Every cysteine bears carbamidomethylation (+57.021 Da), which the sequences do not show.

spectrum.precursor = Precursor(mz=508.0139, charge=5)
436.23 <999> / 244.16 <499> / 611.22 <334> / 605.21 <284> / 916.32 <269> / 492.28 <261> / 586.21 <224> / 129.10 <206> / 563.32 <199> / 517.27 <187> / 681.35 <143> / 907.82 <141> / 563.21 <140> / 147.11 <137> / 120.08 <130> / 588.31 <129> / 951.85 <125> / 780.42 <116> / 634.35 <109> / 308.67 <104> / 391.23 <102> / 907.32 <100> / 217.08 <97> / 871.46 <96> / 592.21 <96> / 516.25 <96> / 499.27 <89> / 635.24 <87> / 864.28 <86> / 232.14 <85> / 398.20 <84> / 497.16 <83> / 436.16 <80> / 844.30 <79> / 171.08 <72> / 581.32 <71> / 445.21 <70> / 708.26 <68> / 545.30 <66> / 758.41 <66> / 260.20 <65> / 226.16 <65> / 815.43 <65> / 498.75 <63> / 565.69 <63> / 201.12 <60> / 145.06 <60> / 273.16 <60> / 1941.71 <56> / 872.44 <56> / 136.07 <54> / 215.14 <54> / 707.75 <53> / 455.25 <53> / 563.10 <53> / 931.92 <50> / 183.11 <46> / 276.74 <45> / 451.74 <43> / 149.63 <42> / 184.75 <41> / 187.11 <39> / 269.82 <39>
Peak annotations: 147.11 -> y1+; 244.16 -> y2+; 391.23 -> y3+; 492.28 -> y4+; 563.32 -> y5+; 634.35 -> y6+; 497.16 -> b4+; 864.28 -> b7+; 565.69 -> b9++; 707.75 -> b11++; 844.30 -> b14++; 563.21 -> b14+++; 592.21 -> b15+++; 916.32 -> b16++; 611.22 -> b16+++; 951.85 -> b17++; 129.10 -> y1-H2O+; 226.16 -> y2-H2O+; 545.30 -> y5-H2O+; 273.16 -> y5-H2O++; 308.67 -> y6-H2O++; 907.32 -> b16-H2O++; 217.08 -> a2+; 145.06 -> SG internal; 120.08 -> immonium F; 907.82 -> b16-H2O++ iso1
Peptide call: (+42.01)-SDDHHDDEHFHTGDSGAAATFPK (99%)
Formula: C107H146N32O41 | Calculated monoisotopic mass: 2535.0323 Da | Precursor mass error: +0.3 ppm | Share of listed intensity explained: 48% | Bonds covered: 13 of 22 | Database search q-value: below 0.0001 | Protein match: Eukaryotic translation initiation factor 5A-2 (iff-2, Q20751) | Residues: 2-24 | Residues the ladder does not order: S1-H4, H5-D7, E8-H9, F10-H11, T12-D14

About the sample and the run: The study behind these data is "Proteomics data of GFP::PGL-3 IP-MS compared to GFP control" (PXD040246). Biological source: Caenorhabditis elegans. Cleavage enzyme: trypsin. Precursors were fragmented using HCD; instrument: Orbitrap Exploris 480.